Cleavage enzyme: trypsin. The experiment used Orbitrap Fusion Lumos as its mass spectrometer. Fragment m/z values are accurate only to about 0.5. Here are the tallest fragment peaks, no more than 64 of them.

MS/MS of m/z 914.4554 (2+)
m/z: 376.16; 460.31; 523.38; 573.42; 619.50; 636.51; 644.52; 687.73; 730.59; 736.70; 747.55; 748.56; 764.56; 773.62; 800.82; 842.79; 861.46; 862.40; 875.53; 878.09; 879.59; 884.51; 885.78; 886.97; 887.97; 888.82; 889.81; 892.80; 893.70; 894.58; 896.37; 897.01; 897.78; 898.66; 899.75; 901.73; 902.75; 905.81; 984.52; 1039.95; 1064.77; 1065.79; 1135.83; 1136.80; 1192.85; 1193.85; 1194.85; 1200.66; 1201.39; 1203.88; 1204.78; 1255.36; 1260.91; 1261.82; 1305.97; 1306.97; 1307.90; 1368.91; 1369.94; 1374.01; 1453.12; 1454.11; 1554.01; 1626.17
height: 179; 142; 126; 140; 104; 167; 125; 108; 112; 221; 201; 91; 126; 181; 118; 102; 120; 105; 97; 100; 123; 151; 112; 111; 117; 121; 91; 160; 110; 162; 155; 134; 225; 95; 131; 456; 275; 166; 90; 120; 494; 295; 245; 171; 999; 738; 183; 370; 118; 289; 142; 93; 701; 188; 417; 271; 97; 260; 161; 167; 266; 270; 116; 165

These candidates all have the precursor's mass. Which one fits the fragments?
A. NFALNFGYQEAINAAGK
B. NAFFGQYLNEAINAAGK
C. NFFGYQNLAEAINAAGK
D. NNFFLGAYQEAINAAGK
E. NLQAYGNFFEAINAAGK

D, peptide NNFFLGAYQEAINAAGK. Tally of matched b and y ions: 11 for A, 9 for B, 8 for C, 18 for D and 10 for E.

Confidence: confident, 99%
Peak labels:
* 523.38 = b4
* 573.42 = y6
* 619.50 = b5-NH3
* 636.51 = b5
* 644.52 = y7
* 736.70 = a7
* 747.55 = b7-NH3
* 748.56 = b7-NH3 13C
* 764.56 = b7
* 773.62 = y8
* 800.82 = y15 2+
* 901.73 = y9
* 902.75 = y9 13C
* 905.81 = parent-H2O 2+
* 1064.77 = y10
* 1065.79 = y10 13C
* 1135.83 = y11
* 1136.80 = y11 13C
* 1192.85 = y12
* 1193.85 = y12 13C
* 1305.97 = y13
* 1306.97 = y13 13C
* 1368.91 = b12
* 1369.94 = b12 13C
* 1453.12 = y14
* 1454.11 = y14 13C
* 1554.01 = b14